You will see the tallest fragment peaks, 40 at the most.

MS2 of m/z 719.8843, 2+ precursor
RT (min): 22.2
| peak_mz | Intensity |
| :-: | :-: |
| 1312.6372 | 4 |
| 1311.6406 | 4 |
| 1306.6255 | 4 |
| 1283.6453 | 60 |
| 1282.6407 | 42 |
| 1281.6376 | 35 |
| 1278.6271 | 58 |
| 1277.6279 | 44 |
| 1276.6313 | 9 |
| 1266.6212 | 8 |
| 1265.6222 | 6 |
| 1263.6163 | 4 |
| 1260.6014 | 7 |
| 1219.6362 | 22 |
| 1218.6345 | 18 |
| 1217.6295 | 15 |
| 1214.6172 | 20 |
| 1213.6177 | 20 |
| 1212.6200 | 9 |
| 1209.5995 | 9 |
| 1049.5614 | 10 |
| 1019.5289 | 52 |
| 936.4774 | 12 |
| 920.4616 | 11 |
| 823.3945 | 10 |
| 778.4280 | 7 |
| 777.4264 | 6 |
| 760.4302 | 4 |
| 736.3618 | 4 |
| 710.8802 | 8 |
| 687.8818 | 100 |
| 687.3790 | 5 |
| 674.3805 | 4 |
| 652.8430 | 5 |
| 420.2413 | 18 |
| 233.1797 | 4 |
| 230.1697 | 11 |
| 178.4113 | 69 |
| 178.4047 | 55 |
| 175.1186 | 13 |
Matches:
1. (+304.21)-DVC(+57.02)GSLLQSR (confidence 99%)
Mods: a TMTpro tag on the N-terminus and carbamidomethylation on C3 | Chemical formula: C53[13C]7H104N16[15N]2O20S | Theoretical neutral mass: 1437.7571 Da | Matched intensity: 18% | Protein's organism: Homo sapiens | Order not fixed by the main ion series: Q8-S9
What each peak is: {"y1+": 175.12, "b1+": 420.24, "prec-H2O++": 710.88, "b4+": 736.36, "y7+": 760.43, "b5+": 823.39, "y8+": 920.46, "b6+": 936.48, "y9+": 1019.53, "b7+": 1049.56}

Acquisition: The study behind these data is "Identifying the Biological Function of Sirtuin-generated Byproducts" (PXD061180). Species sampled: Homo sapiens. The sample: strain: HCT116; material: cell lysate; extract: soluble fraction after 48-58 °C heat gradient; multiplexed treatments: water control, O-acetyl-ADP-ribose, ADP-ribose, nicotinamide, NAD, AMP (1 mM each). Peptides were produced with trypsin as the protease. For these measurements the instrument was Orbitrap Fusion Lumos and fragmentation was done by HCD.